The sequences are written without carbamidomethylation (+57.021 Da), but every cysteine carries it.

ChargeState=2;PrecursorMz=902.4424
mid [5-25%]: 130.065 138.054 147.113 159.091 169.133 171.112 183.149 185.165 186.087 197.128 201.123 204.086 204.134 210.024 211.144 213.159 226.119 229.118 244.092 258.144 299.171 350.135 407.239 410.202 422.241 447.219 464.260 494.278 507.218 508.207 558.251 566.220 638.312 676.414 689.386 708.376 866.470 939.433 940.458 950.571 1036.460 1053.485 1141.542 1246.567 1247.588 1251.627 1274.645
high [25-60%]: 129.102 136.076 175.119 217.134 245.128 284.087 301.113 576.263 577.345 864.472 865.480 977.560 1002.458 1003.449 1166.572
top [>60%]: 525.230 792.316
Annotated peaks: 525.230 = b5; 136.076 = Y immonium; 576.263 = y5; 129.102 = y1-H2O; 301.113 = internal GQD; 1166.572 = y10; 1053.485 = y9; 197.128 = a2; 204.134 = y2; 147.113 = y1; 638.312 = b6; 447.219 = y4; 299.171 = internal LGQ; 939.433 = y8; 410.202 = b4; 1036.460 = y9-NH3; 508.207 = b5-NH3; 558.251 = y5-H2O; 507.218 = b5-H2O
Candidate: [-17.0265]-QLGQDLLNSYIENEGK
Conf.: 99%
Molecular formula: C78H122N20O29 | Theoretical neutral mass: 1802.8687 Da | Precursor error: +0.9 ppm | Share of listed intensity explained: 33% | Bond coverage: 9 of 15 | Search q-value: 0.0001

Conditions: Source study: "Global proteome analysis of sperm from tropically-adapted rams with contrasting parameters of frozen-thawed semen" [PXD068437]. Organism: Ovis aries. Label-free shotgun proteomics of sperm from tropically adapted hair rams classified as high or low semen freezability based on the loss of post-thaw motility. Each ram contributed two pooled sperm samples, from odd- and even-numbered collection days, each run in technical duplicate. The aim was to find proteins linked to sperm cryotolerance. Sample conditions: strain: hair sheep. The digesting enzyme was trypsin. Analysis was carried out on Q Exactive Plus.